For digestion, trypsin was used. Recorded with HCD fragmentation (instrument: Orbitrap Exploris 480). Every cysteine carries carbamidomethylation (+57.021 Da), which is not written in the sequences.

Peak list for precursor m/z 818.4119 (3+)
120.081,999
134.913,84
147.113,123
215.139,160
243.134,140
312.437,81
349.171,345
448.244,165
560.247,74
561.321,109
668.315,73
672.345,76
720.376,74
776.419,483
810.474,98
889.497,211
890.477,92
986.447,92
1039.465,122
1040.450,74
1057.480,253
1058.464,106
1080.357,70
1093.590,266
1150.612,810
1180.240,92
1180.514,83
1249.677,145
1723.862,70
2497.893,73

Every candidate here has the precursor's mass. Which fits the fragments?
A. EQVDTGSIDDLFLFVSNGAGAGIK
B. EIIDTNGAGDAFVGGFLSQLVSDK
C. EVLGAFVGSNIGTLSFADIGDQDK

Choice B (EIIDTNGAGDAFVGGFLSQLVSDK). Matched b and y ions stand at 1 for A, 12 for B and 1 for C.

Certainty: very strong, 99%
What each peak is: F immonium at 120.081, y1 at 147.113, a2 at 215.139, b2 at 243.134, y3 at 349.171, y4 at 448.244, y5 at 561.321, y7 at 776.419, y8 at 889.497, b10 at 986.447, b11-H2O at 1039.465, b11-NH3 at 1040.450, b11 at 1057.480, y10 at 1093.590, y11 at 1150.612, y12 at 1249.677